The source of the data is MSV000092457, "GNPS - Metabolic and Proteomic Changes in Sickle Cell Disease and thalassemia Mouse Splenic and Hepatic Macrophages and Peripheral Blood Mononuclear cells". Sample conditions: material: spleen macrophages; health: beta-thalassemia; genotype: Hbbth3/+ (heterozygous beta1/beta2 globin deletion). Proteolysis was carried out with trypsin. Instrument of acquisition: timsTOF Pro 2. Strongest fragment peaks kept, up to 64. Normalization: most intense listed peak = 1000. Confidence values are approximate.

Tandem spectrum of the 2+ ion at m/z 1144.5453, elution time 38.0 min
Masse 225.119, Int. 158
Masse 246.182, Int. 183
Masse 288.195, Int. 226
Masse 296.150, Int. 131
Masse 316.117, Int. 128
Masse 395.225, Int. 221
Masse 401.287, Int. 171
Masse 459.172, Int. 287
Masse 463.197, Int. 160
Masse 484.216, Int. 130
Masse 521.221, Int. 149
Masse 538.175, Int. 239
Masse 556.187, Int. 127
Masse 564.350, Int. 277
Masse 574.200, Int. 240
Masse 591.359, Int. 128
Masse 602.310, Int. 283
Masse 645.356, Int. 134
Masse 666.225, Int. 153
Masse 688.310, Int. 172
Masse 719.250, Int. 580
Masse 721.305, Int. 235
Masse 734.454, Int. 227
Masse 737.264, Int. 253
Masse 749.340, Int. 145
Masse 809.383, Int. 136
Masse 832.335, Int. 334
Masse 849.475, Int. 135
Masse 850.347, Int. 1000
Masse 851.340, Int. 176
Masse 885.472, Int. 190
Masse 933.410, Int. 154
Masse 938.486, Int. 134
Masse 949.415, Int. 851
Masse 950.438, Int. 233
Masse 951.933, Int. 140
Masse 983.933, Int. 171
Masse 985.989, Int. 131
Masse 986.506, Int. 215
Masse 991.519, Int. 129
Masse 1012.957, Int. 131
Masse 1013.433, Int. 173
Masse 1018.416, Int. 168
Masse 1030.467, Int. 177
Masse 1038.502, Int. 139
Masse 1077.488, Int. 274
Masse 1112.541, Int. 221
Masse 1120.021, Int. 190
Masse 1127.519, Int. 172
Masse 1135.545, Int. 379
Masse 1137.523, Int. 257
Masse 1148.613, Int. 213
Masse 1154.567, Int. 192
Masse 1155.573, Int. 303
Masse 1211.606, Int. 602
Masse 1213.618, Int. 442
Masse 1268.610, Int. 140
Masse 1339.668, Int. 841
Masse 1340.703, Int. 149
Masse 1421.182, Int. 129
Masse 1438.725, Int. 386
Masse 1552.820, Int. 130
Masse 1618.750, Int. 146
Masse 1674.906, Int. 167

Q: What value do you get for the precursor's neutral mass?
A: The value is 2287.076 Da, the product of (m/z − 1.00728) and 2.

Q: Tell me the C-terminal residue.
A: It is arginine (R).

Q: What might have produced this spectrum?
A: EEAEDYLVQGGM[Oxidation]TDGLYLLR
Assignment confidence: very strong, 99%

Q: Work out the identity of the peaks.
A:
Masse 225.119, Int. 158 [n/a]
Masse 246.182, Int. 183 [n/a]
Masse 288.195, Int. 226 [n/a]
Masse 296.150, Int. 131 [n/a]
Masse 316.117, Int. 128 [int(AED)]
Masse 395.225, Int. 221 [n/a]
Masse 401.287, Int. 171 [y3]
Masse 459.172, Int. 287 [b4]
Masse 463.197, Int. 160 [n/a]
Masse 484.216, Int. 130 [n/a]
Masse 521.221, Int. 149 [int(EDYL)]
Masse 538.175, Int. 239 [n/a]
Masse 556.187, Int. 127 [b5-H2O]
Masse 564.350, Int. 277 [y4]
Masse 574.200, Int. 240 [b5]
Masse 591.359, Int. 128 [n/a]
Masse 602.310, Int. 283 [n/a]
Masse 645.356, Int. 134 [n/a]
Masse 666.225, Int. 153 [n/a]
Masse 688.310, Int. 172 [n/a]
Masse 719.250, Int. 580 [b6-H2O]
Masse 721.305, Int. 235 [n/a]
Masse 734.454, Int. 227 [y6]
Masse 737.264, Int. 253 [b6]
Masse 749.340, Int. 145 [n/a]
Masse 809.383, Int. 136 [n/a]
Masse 832.335, Int. 334 [b7-H2O]
Masse 849.475, Int. 135 [y7]
Masse 850.347, Int. 1000 [b7]
Masse 851.340, Int. 176 [n/a]
Masse 885.472, Int. 190 [n/a]
Masse 933.410, Int. 154 [n/a]
Masse 938.486, Int. 134 [n/a]
Masse 949.415, Int. 851 [b8]
Masse 950.438, Int. 233 [n/a]
Masse 951.933, Int. 140 [n/a]
Masse 983.933, Int. 171 [n/a]
Masse 985.989, Int. 131 [n/a]
Masse 986.506, Int. 215 [n/a]
Masse 991.519, Int. 129 [n/a]
Masse 1012.957, Int. 131 [n/a]
Masse 1013.433, Int. 173 [n/a]
Masse 1018.416, Int. 168 [n/a]
Masse 1030.467, Int. 177 [n/a]
Masse 1038.502, Int. 139 [n/a]
Masse 1077.488, Int. 274 [n/a]
Masse 1112.541, Int. 221 [precursor-CH4SO++]
Masse 1120.021, Int. 190 [n/a]
Masse 1127.519, Int. 172 [n/a]
Masse 1135.545, Int. 379 [precursor-H2O++]
Masse 1137.523, Int. 257 [n/a]
Masse 1148.613, Int. 213 [n/a]
Masse 1154.567, Int. 192 [n/a]
Masse 1155.573, Int. 303 [n/a]
Masse 1211.606, Int. 602 [y11]
Masse 1213.618, Int. 442 [n/a]
Masse 1268.610, Int. 140 [n/a]
Masse 1339.668, Int. 841 [y12]
Masse 1340.703, Int. 149 [n/a]
Masse 1421.182, Int. 129 [n/a]
Masse 1438.725, Int. 386 [y13]
Masse 1552.820, Int. 130 [n/a]
Masse 1618.750, Int. 146 [n/a]
Masse 1674.906, Int. 167 [n/a]

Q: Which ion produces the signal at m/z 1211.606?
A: The ion observed at m/z 1211.606 is y11. It represents the last 11 residues (GGMTDGLYLLR), charge 1+.

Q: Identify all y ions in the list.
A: y3, y4, y6, y7, y11, y12 and y13.